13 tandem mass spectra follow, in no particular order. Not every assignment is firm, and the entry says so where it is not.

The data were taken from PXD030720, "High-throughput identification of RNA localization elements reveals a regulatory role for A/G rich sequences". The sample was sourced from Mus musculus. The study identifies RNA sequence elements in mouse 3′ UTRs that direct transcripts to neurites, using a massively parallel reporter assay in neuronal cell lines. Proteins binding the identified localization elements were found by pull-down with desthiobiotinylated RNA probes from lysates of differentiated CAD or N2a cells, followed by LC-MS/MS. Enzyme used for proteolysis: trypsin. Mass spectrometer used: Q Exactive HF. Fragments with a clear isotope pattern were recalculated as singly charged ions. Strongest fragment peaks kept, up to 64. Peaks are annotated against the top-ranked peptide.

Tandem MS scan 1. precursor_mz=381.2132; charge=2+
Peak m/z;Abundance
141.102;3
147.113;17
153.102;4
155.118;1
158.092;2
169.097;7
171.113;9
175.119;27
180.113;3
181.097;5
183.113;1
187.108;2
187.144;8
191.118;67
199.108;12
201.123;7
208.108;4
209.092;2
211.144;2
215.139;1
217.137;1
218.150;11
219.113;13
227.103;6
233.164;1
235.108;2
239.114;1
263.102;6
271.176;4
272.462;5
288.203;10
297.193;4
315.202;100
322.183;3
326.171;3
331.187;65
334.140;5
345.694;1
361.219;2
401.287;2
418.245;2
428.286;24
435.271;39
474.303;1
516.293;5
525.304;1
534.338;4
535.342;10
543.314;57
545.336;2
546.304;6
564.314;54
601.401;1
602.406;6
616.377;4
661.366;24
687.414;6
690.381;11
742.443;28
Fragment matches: int(PA-CO) = 141.10, y1 = 147.11, int(PA) = 169.10, a2 = 191.12, y2-NH3 = 201.12, int(LP) = 211.14, y2 = 218.15, b2 = 219.11, int(FD-CO) = 235.11, int(FD) = 263.10, y3-H2O = 297.19, y3 = 315.20, int(DLP) = 326.17, b3 = 334.14, y6++ = 345.69, y4 = 428.29, y5-H2O = 525.30, y5 = 543.31, y6 = 690.38
Proposed peptides:
1. AFDLPAK - 0.99
PTMs: none
Elemental formula: C36H56N8O10
Intensity explained: 48%
Cleavages seen: 6 of 6
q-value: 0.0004
Protein's organism: Mus musculus
Order not fixed by the main ion series: none

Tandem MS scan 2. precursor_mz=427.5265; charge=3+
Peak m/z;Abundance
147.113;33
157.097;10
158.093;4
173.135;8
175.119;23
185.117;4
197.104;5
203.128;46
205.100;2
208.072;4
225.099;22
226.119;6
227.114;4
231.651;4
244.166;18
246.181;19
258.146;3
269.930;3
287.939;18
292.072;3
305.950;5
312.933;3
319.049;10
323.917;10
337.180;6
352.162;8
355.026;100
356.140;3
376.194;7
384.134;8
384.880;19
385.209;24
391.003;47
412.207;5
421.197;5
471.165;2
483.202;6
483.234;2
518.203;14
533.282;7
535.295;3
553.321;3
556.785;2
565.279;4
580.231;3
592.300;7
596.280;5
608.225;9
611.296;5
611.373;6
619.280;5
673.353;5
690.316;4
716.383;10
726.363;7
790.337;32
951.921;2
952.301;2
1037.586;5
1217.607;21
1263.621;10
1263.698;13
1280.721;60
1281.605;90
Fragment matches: y1 = 147.11, a2 = 197.10, b2 = 225.10, y2 = 246.18, y6++ = 337.18, b3 = 356.14, b4 = 471.17, b9++ = 518.20, a5 = 580.23, b5 = 608.23, y6 = 673.35
Proposed peptides:
1. SHMDHPSQDVK - 0.90
PTMs: none
Elemental formula: C52H81N17O19S
Intensity explained: 14%
Cleavages seen: 6 of 10
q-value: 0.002
Protein's organism: Mus musculus
Order not fixed by the main ion series: S1-H2, P6-D9

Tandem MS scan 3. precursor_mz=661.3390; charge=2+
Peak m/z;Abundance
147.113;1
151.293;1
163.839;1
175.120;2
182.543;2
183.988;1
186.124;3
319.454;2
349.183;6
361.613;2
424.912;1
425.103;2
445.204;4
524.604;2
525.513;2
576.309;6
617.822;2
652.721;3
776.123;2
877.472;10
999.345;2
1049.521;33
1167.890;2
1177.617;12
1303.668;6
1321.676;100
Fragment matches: y1 = 175.12, y3 = 349.18, b5 = 445.20, y5 = 576.31, y12++ = 617.82, y8 = 877.47, y10 = 1049.52, y11 = 1177.62, prec = 1321.68
Proposed peptides:
1. SGKGDSTLQVSSR - 0.99
PTMs: none
Elemental formula: C52H92N18O22
Intensity explained: 84%
Cleavages seen: 7 of 12
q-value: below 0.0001
Protein's organism: Mus musculus
Order not fixed by the main ion series: G4-D5, S6-L8, Q9-V10

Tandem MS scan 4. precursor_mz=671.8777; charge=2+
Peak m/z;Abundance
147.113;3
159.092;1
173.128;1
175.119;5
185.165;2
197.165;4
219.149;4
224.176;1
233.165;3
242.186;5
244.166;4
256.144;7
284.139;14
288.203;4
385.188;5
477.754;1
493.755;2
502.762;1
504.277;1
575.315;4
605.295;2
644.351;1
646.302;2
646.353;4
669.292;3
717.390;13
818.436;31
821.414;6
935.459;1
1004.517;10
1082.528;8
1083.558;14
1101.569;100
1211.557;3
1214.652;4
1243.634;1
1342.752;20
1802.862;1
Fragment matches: imm. W = 159.09, y1 = 175.12, b2-H2O = 224.18, b2 = 242.19, int(PW-CO) = 256.14, int(PW) = 284.14, y2 = 288.20, int(PWT) = 385.19, y9-H2O++ = 493.76, y9++ = 502.76, y4 = 504.28, y5 = 575.32, y6 = 646.35, y7 = 717.39, y8 = 818.44, y9 = 1004.52, y10-H2O = 1083.56, y10 = 1101.57, y11 = 1214.65, prec = 1342.75
Proposed peptides:
1. KIPWTAAASELR - 0.99
PTMs: none
Elemental formula: C61H99N17O17
Intensity explained: 83%
Cleavages seen: 10 of 11
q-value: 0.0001
Protein's organism: Mus musculus
Order not fixed by the main ion series: S9-E10

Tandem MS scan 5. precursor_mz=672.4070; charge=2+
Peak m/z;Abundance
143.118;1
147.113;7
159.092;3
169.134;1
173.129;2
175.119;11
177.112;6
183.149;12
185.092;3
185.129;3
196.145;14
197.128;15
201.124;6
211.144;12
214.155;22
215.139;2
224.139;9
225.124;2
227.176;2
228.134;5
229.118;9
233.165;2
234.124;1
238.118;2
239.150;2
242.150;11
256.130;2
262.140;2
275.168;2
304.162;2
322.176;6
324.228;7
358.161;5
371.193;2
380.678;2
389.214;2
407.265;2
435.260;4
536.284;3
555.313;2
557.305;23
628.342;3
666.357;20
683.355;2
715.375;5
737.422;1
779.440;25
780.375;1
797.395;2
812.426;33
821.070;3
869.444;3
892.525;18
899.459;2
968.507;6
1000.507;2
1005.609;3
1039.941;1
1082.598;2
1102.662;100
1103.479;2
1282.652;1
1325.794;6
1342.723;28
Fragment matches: int(VT-CO) = 173.13, y1 = 175.12, int(LP-CO) = 183.15, int(VT) = 201.12, int(LP) = 211.14, a2 = 214.16, b2-H2O = 224.14, b2-NH3 = 225.12, int(LL) = 227.18, int(QV) = 228.13, b2 = 242.15, b3-NH3 = 322.18, int(LPL) = 324.23, b4-NH3 = 435.26, y5 = 666.36, y6 = 779.44, y7 = 892.53, y8 = 1005.61, y9 = 1102.66
Proposed peptides:
1. QLPLLLYQVTR - 0.99
PTMs: none
Elemental formula: C63H106N16O16
Intensity explained: 56%
Cleavages seen: 6 of 10
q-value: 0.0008
Protein's organism: Mus musculus
Order not fixed by the main ion series: Q1-L2, Y7-T10

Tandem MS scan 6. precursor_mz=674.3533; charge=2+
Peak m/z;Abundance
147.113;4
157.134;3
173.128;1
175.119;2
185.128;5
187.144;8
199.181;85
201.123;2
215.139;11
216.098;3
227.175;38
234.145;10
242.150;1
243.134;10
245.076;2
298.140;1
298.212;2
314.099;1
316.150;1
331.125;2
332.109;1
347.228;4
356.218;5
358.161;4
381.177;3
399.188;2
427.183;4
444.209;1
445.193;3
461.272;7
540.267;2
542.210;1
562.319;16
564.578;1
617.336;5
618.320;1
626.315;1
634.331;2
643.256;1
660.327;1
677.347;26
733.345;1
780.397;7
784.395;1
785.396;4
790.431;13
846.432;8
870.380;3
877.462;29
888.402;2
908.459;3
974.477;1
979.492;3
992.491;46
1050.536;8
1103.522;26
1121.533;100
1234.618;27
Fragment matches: y1 = 147.11, int(SL-CO) = 173.13, a2 = 199.18, int(SL) = 201.12, int(LE-CO) = 215.14, int(TN) = 216.10, b2 = 227.18, y2 = 234.15, int(LE) = 243.13, int(ED) = 245.08, int(DSL-H2O) = 298.14, int(EDS-H2O) = 314.10, int(DSL) = 316.15, int(DTN) = 331.13, int(EDS) = 332.11, y3 = 347.23, b3 = 356.22, int(LED) = 358.16, int(LDTN) = 444.21, int(LEDS) = 445.19, y4 = 461.27, b5-H2O = 540.27, y5 = 562.32, y6 = 677.35, y7 = 790.43, y8 = 877.46, y9-H2O = 974.48, y9 = 992.49, y10-H2O = 1103.52, y10 = 1121.53, y11 = 1234.62
Proposed peptides:
1. ILEDSLDTNLSK - 0.99
PTMs: none
Elemental formula: C57H98N14O23
Intensity explained: 85%
Cleavages seen: 11 of 11
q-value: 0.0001
Protein's organism: Mus musculus
Order not fixed by the main ion series: none

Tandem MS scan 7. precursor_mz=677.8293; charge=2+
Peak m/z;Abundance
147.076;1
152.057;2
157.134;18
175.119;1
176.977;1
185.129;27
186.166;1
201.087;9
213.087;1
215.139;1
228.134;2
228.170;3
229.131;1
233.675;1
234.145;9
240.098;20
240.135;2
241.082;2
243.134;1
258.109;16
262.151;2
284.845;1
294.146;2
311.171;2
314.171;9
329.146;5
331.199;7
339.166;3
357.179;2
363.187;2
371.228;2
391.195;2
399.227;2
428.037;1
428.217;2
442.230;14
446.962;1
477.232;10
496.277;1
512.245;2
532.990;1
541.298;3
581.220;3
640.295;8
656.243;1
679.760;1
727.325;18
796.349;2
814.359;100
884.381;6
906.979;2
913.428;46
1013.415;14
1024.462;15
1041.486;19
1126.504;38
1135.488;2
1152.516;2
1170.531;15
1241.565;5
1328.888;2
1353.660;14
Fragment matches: a2 = 157.13, b2 = 185.13, int(AE) = 201.09, int(QV) = 228.13, y2 = 234.15, int(EQ-H2O) = 240.10, int(EQ) = 258.11, b3 = 314.17, int(AEQ) = 329.15, int(EQV-H2O) = 339.17, int(EQV) = 357.18, y3 = 363.19, int(AEQV) = 428.22, b4 = 442.23, y4 = 477.23, y9-H2O++ = 512.25, b5 = 541.30, y5 = 640.30, y6 = 727.33, y7-H2O = 796.35, y7 = 814.36, y8 = 913.43, y9-NH3 = 1024.46, y9 = 1041.49, y10-H2O = 1152.52, y10 = 1170.53, y11 = 1241.57
Proposed peptides:
1. LAEQVSSYNESK - 0.99
PTMs: none
Elemental formula: C57H91N15O23
Intensity explained: 75%
Cleavages seen: 10 of 11
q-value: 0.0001
Protein's organism: Mus musculus
Order not fixed by the main ion series: S11-K12

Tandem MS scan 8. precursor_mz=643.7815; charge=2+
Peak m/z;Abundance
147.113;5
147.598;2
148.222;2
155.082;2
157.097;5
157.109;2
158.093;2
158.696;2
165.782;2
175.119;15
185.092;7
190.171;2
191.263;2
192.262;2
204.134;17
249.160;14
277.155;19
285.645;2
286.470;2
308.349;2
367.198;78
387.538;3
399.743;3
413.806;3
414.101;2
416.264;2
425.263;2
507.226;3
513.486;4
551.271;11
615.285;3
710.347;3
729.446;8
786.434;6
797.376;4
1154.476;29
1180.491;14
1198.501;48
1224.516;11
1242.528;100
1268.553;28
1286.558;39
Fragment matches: y1 = 147.11, y2 = 204.13, y3 = 367.20, prec = 1286.56
Proposed peptides:
1. GTEDM[Oxidation]EQLYGK - 0.90
PTMs: oxidation on M5
Elemental formula: C53H83N13O22S
Intensity explained: 27%
Cleavages seen: 3 of 10
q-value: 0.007
Protein's organism: Mus musculus
Order not fixed by the main ion series: G1-L8

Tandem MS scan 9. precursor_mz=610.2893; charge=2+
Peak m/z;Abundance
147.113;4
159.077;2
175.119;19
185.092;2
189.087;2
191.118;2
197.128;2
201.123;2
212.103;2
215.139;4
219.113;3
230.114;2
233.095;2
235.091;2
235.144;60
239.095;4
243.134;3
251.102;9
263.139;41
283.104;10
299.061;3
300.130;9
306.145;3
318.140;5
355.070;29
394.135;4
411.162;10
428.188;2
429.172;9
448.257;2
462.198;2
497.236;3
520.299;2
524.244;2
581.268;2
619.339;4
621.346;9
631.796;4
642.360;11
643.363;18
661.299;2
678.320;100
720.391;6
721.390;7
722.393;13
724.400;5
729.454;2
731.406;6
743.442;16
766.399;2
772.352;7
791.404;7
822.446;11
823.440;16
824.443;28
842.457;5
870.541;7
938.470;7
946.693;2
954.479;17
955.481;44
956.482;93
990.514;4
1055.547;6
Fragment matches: a2 = 159.08, y1 = 175.12, b3-H2O = 283.10, int(GNQ) = 300.13, b4-H2O = 411.16, b4 = 429.17, y4 = 524.24, y5 = 581.27, y6-NH3 = 661.30, y6 = 678.32, y7 = 791.40
Proposed peptides:
1. EGNQIPGFSDR - 0.99
PTMs: none
Elemental formula: C51H78N16O19
Intensity explained: 24%
Cleavages seen: 5 of 10
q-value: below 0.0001
Protein's organism: Mus musculus
Order not fixed by the main ion series: E1-Q4, F8-D10

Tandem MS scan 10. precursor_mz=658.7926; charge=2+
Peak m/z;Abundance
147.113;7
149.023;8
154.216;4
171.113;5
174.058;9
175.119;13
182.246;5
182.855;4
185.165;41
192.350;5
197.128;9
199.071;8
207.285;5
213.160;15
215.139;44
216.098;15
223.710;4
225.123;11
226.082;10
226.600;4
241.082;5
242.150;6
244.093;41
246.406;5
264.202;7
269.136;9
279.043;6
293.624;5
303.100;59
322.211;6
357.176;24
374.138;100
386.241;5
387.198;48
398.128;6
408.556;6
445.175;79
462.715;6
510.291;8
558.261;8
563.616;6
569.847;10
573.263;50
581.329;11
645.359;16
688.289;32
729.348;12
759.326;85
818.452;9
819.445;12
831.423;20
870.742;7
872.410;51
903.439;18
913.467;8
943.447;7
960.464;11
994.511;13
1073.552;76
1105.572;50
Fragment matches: b1 = 174.06, y1 = 175.12, int(ADG) = 244.09, b2 = 303.10, int(LADG) = 357.18, b3 = 374.14, y3 = 387.20, b4 = 445.18, b5 = 558.26, y5 = 573.26, y6 = 688.29, y7 = 759.33, y8 = 872.41, y9 = 943.45
Proposed peptides:
1. [Acetyl]-MEAALADGEPDR - 0.99
PTMs: acetylation on the N-terminus
Elemental formula: C53H85N15O22S
Intensity explained: 52%
Cleavages seen: 9 of 11
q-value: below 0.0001
Protein's organism: Mus musculus
Order not fixed by the main ion series: G8-E9, P10-D11

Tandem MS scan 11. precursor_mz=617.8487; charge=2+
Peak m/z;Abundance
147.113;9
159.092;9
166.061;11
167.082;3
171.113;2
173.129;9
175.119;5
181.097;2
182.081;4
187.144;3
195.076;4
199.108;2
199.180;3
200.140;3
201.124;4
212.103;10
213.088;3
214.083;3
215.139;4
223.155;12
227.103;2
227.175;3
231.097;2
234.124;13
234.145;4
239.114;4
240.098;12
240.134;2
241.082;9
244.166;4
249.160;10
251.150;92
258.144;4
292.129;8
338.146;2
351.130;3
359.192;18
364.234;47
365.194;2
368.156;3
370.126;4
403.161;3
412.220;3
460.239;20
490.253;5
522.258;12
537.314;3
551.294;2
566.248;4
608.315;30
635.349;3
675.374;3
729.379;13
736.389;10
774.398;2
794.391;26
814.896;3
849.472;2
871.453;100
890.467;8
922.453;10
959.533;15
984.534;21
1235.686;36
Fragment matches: y1 = 175.12, int(LL-CO) = 199.18, a2 = 223.16, int(LL) = 227.18, b2 = 251.15, b3 = 364.23, y7++ = 365.19, y7 = 729.38, y9 = 871.45, y10 = 984.53
Proposed peptides:
1. HLLAAGADPTLR - 0.50
2. IHIPGGLSPESK - 0.15
3. something unlisted - 0.35

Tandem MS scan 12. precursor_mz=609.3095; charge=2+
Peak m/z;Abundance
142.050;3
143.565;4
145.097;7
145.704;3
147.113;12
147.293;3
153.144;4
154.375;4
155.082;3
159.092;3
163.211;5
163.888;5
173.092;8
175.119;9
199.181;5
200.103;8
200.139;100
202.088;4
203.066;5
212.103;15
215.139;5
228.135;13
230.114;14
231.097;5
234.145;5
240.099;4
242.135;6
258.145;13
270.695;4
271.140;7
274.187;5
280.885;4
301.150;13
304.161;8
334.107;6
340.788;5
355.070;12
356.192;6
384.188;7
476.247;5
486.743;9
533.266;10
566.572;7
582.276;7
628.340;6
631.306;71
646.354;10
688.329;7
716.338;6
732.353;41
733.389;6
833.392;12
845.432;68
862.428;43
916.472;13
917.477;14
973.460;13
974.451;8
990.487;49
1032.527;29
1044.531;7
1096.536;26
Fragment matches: y1 = 147.11, a2 = 200.14, b2 = 228.14, int(SLG) = 258.15, b3 = 356.19, y5 = 476.25, y10-H2O++ = 486.74, y6 = 533.27, y7-H2O = 628.34, y7 = 646.35, y8 = 733.39, y9 = 862.43, y10-NH3 = 973.46, y10 = 990.49
Proposed peptides:
1. NIQESLGNGSAK - 0.98
PTMs: none
Elemental formula: C49H84N16O20
Intensity explained: 36%
Cleavages seen: 7 of 11
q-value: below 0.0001
Protein's organism: Mus musculus
Order not fixed by the main ion series: N1-I2, N8-A11

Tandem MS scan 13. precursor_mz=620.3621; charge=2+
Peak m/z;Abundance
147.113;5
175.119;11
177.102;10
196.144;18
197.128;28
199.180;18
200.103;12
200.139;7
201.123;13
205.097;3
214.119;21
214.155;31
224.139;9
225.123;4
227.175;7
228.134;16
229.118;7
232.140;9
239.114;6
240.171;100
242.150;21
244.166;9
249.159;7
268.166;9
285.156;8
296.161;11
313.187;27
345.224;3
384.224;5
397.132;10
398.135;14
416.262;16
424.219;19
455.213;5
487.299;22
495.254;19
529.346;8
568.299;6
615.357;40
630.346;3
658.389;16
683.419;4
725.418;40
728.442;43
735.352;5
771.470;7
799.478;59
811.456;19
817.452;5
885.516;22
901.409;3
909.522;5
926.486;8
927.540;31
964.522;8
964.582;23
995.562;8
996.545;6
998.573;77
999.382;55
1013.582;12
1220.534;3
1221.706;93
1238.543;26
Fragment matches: y1 = 175.12, a2 = 214.16, b2-H2O = 224.14, b2-NH3 = 225.12, y2 = 232.14, b2 = 242.15, b3-NH3 = 296.16, b3 = 313.19, y3 = 345.22, int(LAQA) = 384.22, y4 = 416.26, b4-NH3 = 424.22, y5 = 487.30, b5-NH3 = 495.25, y6 = 615.36, y7 = 728.44, y8 = 799.48, y9 = 927.54, y10 = 998.57
Proposed peptides:
1. QLAQALQAALGR - 0.99
PTMs: none
Elemental formula: C53H94N18O16
Intensity explained: 39%
Cleavages seen: 10 of 11
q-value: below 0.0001
Protein's organism: Mus musculus
Order not fixed by the main ion series: Q1-L2